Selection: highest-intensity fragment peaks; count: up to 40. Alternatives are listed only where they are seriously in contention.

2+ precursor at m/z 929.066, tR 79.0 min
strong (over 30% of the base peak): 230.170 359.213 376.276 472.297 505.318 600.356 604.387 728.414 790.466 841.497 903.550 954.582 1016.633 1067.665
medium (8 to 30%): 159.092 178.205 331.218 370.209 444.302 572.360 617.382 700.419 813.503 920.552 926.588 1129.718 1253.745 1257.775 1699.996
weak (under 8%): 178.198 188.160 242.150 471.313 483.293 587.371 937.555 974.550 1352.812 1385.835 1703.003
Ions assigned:
376.276,y1 +K[+229.1629]
505.318,y2 +E
604.387,y3 +V
790.466,y4 +W
903.550,y5 +I
1016.633,y6 +L
1129.718,y7 +I
1257.775,y8 +Q
1385.835,y9 +Q
359.213,b1 +[+229.1629]-E
472.297,b2 +L
600.356,b3 +Q
728.414,b4 +Q
841.497,b5 +I
954.582,b6 +L
1067.665,b7 +I
1253.745,b8 +W
1352.812,b9 +V
937.555,b6-17
331.218,a1
444.302,a2
572.360,a3
700.419,a4
813.503,a5
926.588,a6
920.552,parent-17(2+)
242.150,internal LQ
370.209,internal LQQ
483.293,internal LQQI
159.092,imm(W)
230.170,cleaved tag
Leading candidate: [+229.1629]-ELQQILIWVEK[+229.1629]
ID confidence: 99%
Chemical formula: C82[13C]8H147N17[15N]2O22; Taxon: Mus musculus; Observed mass: 1856.117 Da

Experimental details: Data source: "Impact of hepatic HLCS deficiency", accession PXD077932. The sample comes from Mus musculus. Recorded for this sample: run type: fraction series; material: liver; genotype: Hlcs floxed; time: 24 h fasted; tmt mix: eGFP-injected control and iCre-injected Hlcs liver knockout; fraction: 11. The peptides result from digestion with trypsin. Instrument and fragmentation method: Orbitrap Fusion Lumos, HCD.